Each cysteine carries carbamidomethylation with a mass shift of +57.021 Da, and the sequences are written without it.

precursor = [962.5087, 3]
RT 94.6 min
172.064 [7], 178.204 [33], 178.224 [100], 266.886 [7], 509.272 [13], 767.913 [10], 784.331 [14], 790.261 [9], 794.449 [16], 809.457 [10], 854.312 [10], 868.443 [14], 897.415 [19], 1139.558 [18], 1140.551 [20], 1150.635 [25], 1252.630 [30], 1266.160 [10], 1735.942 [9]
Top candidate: DIKPQNLLLDPDTAVLK[GG]LCDFGSAK
ID confidence: 90%
Mods: a diglycine remnant of ubiquitin on K17; Molecular formula: C127H209N33O41S; Precursor mass error: +1.3 ppm; Explained intensity: 41%; From protein: Glycogen synthase kinase-3 beta (GSK3B, P49841); Species: Homo sapiens; Observed mass: 2884.504 Da; Order taken from the database: D1-L7, L8-D10, P11-A14, C19-D20, F21-K25
Assignments: 509.272 -> y5, 767.913 -> b14 2+, 784.331 -> y7, 809.457 -> b7, 868.443 -> y15 2+, 897.415 -> y8, 1139.558 -> y9, 1150.635 -> b10, 1252.630 -> y10

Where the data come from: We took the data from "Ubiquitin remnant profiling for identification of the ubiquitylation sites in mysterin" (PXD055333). Sample organism: Homo sapiens. Sample conditions: strain: HEK293T; material: cells; genotype: mysterin RZ finger mutant (H4509A) overexpression; extract: K-ε-GG ubiquitin remnant peptide enrichment. Protease for the digest: trypsin. Mass spectrometer Orbitrap Fusion Lumos, fragmentation HCD.